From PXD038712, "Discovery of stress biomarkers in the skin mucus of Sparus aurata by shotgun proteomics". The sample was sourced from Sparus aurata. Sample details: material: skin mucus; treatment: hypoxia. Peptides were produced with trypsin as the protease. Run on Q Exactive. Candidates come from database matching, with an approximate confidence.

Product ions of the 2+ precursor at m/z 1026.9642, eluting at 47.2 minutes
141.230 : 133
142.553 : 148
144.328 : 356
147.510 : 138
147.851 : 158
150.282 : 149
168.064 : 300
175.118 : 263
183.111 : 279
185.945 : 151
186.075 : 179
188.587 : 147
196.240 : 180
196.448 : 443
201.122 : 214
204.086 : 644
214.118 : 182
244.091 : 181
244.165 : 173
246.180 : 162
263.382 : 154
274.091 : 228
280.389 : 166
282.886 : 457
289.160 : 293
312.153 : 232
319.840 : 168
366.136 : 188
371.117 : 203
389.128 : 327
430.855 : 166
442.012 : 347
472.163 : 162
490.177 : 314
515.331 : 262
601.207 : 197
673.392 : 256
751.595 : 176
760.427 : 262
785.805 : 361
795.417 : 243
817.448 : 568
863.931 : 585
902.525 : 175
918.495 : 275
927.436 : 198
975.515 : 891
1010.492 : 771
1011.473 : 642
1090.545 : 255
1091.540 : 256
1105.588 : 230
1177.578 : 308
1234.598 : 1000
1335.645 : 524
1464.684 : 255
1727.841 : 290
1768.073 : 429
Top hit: VTEGSDETGSDGTGSGTLLNR [likely]
Measured neutral mass: 2051.914 Da
Assigned peaks: y1 = 175.118 | b2-18 = 183.111 | b2 = 201.122 | y2 = 289.160 | b3-18 = 312.153 | internal-EGSD = 389.128 | y4 = 515.331 | y6 = 673.392 | y7 = 760.427 | y8 = 817.448 | y9 = 918.495 | y10 = 975.515 | y11 = 1090.545 | y11 isotope = 1091.540 | y12 = 1177.578 | y13 = 1234.598 | y14 = 1335.645 | y15 = 1464.684